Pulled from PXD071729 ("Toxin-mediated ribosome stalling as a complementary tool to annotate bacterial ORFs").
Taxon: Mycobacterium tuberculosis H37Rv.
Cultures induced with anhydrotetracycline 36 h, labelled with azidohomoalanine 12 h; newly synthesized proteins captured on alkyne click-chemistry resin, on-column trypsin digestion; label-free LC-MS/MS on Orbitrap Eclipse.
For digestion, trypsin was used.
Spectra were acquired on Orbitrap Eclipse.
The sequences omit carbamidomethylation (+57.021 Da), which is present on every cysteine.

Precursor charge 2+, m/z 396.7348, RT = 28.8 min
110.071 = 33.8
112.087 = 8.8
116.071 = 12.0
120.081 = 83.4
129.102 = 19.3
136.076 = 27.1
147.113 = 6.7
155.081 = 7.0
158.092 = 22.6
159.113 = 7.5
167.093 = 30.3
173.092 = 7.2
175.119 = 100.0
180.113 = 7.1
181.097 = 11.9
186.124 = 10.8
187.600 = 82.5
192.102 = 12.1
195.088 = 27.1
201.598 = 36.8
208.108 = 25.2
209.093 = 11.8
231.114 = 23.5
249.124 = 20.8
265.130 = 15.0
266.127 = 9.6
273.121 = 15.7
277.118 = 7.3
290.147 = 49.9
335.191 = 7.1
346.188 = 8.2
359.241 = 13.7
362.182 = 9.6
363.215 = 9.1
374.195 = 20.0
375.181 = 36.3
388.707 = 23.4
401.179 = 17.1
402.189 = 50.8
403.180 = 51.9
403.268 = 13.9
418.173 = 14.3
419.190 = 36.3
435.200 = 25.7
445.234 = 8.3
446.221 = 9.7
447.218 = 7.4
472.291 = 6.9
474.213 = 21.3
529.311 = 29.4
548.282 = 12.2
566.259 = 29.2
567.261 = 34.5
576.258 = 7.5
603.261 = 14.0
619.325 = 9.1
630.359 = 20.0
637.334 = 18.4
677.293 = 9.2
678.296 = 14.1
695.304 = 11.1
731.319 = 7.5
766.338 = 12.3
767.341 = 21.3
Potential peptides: {"EFLAGKK": "85%"}
Elemental formula: C37H61N9O10
Error: +1.1 ppm
Intensity explained: 11%
Bond coverage: 3 of 6
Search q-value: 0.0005
Organism: Mycobacterium tuberculosis
Measured neutral mass: 791.455 Da
Order not shown by the fragments: E1-F2, A4-K6
Explained peaks:
110.071 = 33.8 <?>
112.087 = 8.8 <?>
116.071 = 12.0 <?>
120.081 = 83.4 <immonium F>
129.102 = 19.3 <y(1)-H2O+>
136.076 = 27.1 <?>
147.113 = 6.7 <y(1)+>
155.081 = 7.0 <?>
158.092 = 22.6 <?>
159.113 = 7.5 <?>
167.093 = 30.3 <?>
173.092 = 7.2 <?>
175.119 = 100.0 <?>
180.113 = 7.1 <?>
181.097 = 11.9 <?>
186.124 = 10.8 <?>
187.600 = 82.5 <?>
192.102 = 12.1 <?>
195.088 = 27.1 <?>
201.598 = 36.8 <?>
208.108 = 25.2 <?>
209.093 = 11.8 <?>
231.114 = 23.5 <?>
249.124 = 20.8 <a(2)+>
265.130 = 15.0 <?>
266.127 = 9.6 <?>
273.121 = 15.7 <?>
277.118 = 7.3 <b(2)+>
290.147 = 49.9 <?>
335.191 = 7.1 <?>
346.188 = 8.2 <?>
359.241 = 13.7 <?>
362.182 = 9.6 <?>
363.215 = 9.1 <?>
374.195 = 20.0 <?>
375.181 = 36.3 <?>
388.707 = 23.4 <?>
401.179 = 17.1 <?>
402.189 = 50.8 <?>
403.180 = 51.9 <?>
403.268 = 13.9 <y(4)+>
418.173 = 14.3 <?>
419.190 = 36.3 <?>
435.200 = 25.7 <?>
445.234 = 8.3 <?>
446.221 = 9.7 <?>
447.218 = 7.4 <?>
472.291 = 6.9 <?>
474.213 = 21.3 <?>
529.311 = 29.4 <?>
548.282 = 12.2 <?>
566.259 = 29.2 <?>
567.261 = 34.5 <?>
576.258 = 7.5 <?>
603.261 = 14.0 <?>
619.325 = 9.1 <?>
630.359 = 20.0 <?>
637.334 = 18.4 <?>
677.293 = 9.2 <?>
678.296 = 14.1 <?>
695.304 = 11.1 <?>
731.319 = 7.5 <?>
766.338 = 12.3 <?>
767.341 = 21.3 <?>
Probable co-eluting peptide: QPGHAEFEDR, 3+, precursor 395.85. Ions: 175.119 [y(1)+], 290.147 [y(2)+], 419.190 [y(3)+], 566.259 [y(4)+], 695.304 [y(5)+], 766.338 [y(6)+]